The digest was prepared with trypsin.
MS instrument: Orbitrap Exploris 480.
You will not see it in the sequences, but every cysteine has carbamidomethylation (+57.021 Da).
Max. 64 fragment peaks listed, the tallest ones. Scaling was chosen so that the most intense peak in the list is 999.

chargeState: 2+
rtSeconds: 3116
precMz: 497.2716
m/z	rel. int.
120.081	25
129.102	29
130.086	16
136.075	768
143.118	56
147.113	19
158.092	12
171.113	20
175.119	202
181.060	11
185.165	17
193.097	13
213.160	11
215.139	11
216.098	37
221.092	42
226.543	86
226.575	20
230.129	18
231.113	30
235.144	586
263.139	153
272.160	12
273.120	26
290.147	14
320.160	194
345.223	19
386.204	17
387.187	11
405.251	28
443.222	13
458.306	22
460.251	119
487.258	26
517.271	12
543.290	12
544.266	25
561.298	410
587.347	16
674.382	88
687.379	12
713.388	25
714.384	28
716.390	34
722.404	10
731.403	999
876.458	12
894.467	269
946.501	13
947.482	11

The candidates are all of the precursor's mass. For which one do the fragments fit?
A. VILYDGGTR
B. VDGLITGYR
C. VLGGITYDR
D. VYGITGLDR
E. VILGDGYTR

The answer is D, VYGITGLDR. b and y ions matched: 3 for A, 2 for B, 4 for C, 9 for D and 3 for E.

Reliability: 0.99
Annotated peaks: 175.119: y1 | 290.147: y2 | 460.251: y4 | 561.298: y5 | 674.382: y6 | 731.403: y7 | 894.467: y8 | 263.139: b2 | 320.160: b3 | 158.092: y1-NH3 | 273.120: y2-NH3 | 386.204: y3-NH3 | 443.222: y4-NH3 | 543.290: y5-H2O | 544.266: y5-NH3 | 713.388: y7-H2O | 714.384: y7-NH3 | 876.458: y8-H2O | 235.144: a2 | 143.118: internal GI-CO | 171.113: internal GI | 193.097: internal YG-CO | 215.139: internal IT | 221.092: internal YG | 272.160: internal GIT | 387.187: internal TGLD | 136.075: Y immonium